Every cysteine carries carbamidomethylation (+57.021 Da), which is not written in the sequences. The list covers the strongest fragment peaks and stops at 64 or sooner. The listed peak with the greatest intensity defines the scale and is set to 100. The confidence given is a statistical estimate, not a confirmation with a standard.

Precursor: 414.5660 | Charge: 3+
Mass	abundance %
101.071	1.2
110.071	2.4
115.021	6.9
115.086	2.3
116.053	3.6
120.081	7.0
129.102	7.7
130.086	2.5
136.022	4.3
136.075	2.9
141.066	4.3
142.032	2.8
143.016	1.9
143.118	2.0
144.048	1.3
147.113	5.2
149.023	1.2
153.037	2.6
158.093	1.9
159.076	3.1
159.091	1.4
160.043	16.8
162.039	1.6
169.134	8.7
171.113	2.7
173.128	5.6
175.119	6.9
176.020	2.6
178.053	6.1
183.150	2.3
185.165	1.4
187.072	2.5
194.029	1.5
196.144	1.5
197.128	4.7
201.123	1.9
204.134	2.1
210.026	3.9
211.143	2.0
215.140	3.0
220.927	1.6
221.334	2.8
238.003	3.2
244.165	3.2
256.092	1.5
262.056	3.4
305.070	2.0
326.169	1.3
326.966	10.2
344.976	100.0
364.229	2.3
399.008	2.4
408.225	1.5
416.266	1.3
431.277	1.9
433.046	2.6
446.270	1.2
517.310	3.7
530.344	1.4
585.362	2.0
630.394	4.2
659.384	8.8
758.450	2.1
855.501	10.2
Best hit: ADSIPVEVAGKR (90%)
Mods: none; Backbone bonds with an ion: 7 of 11; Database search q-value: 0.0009; Neutral mass: 1240.676 Da; Residues the ladder does not order: A1-D2, S3-I4, A9-K11
Peak identities: {"855.50": "y8", "659.38": "y6", "175.12": "y1", "159.08": "a2", "187.07": "b2", "758.45": "y7", "431.28": "y4", "158.09": "y1-17", "256.09": "b3-18", "530.34": "y5"}

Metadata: Digestion of the proteins employed trypsin. What were the spectra measured on? Orbitrap Fusion. Processing: isotope clusters collapsed and converted to charge 1; other peaks left as measured.